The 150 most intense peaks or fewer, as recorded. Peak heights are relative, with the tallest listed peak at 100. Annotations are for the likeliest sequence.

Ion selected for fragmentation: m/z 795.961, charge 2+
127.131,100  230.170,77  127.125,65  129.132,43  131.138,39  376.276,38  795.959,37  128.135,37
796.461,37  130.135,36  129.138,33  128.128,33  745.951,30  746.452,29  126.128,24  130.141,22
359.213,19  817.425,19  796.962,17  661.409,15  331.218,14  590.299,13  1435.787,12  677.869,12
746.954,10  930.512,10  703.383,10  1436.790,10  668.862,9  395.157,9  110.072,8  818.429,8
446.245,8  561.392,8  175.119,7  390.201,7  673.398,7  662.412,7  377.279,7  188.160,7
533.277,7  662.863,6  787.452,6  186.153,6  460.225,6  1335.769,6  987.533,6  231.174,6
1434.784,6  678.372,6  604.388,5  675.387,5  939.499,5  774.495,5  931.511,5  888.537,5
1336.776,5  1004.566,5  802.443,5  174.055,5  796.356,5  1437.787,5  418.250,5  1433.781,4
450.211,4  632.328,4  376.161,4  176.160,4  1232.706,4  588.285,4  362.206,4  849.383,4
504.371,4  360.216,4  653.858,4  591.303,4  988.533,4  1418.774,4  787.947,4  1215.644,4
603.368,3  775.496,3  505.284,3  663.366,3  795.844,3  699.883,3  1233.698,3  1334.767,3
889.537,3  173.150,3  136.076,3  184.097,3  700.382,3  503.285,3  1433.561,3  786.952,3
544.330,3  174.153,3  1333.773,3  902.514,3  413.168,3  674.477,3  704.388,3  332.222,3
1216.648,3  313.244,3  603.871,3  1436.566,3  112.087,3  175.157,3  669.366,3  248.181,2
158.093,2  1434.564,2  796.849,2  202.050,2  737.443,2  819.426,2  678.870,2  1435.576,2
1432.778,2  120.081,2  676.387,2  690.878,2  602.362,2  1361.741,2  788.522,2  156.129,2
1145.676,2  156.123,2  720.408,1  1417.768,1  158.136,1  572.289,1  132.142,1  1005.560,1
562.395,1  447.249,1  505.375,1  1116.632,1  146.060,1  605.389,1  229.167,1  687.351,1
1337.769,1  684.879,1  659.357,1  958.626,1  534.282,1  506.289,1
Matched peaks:
  376.28 y1+
  604.39 y2+
  661.41 y3+
  774.50 y4+
  888.54 y5+
  1145.68 y8+
  1232.71 y9+
  359.21 b1+
  446.25 b2+
  533.28 b3+
  590.30 b4+
  703.38 b5+
  817.43 b6+
  930.51 b7+
  987.53 b8+
  1215.64 b9+
  572.29 b4-H2O+
  331.22 a1+
  418.25 a2+
  505.28 a3+
  675.39 a5+
  902.51 a7+
  786.95 prec-H2O++
  787.45 prec-NH3++
  795.96 prec++
  230.17 intact tag
  126.13 reporter
  127.13 reporter
  127.13 reporter
  128.13 reporter
  128.14 reporter
  129.13 reporter
  129.14 reporter
  130.14 reporter
  130.14 reporter
  131.14 reporter
  132.14 reporter 13C
  231.17 intact tag 13C
  332.22 a1+ 13C
  360.22 b1+ 13C
  377.28 y1+ 13C
  447.25 b2+ 13C
  506.29 a3+ 13C
  534.28 b3+ 13C
  591.30 b4+ 13C
  605.39 y2+ 13C
  662.41 y3+ 13C
  676.39 a5+ 13C
  704.39 b5+ 13C
  775.50 y4+ 13C
  787.95 prec-NH3++ 13C
  796.46 prec++ 13C
  796.96 prec++ 13C2
  818.43 b6+ 13C
  819.43 b6+ 13C2
  889.54 y5+ 13C
  931.51 b7+ 13C
  988.53 b8+ 13C
  1216.65 b9+ 13C
Call: [+229.1629]-ESSGLNLGK[+100.0160]K[+229.1629]
Assignment confidence: fairly confident
Modified residues: a TMT 6/10/11-plex tag on the N-terminus, succinylation on K9 and a TMT 6/10/11-plex tag on K10; Explained intensity: 69%; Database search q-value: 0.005; Protein match: Myozenin-1 (Myoz1, Q9JK37); Species: Mus musculus; Residues whose order the peaks leave open: none

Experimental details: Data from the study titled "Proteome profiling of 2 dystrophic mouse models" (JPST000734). The sample analysed here came from Mus musculus. Sample conditions: strain: C57BL/6 background; material: tibialis anterior muscle; health: mixed: healthy and Duchenne muscular dystrophy models; time: 16 weeks of age; multiplexed genotypes: wild type, mdx, mdx52 (3 mice each); fraction: IEF fraction 50. Enzyme used for proteolysis: trypsin. The fragmentation method was HCD, and the measurements were made on Q Exactive.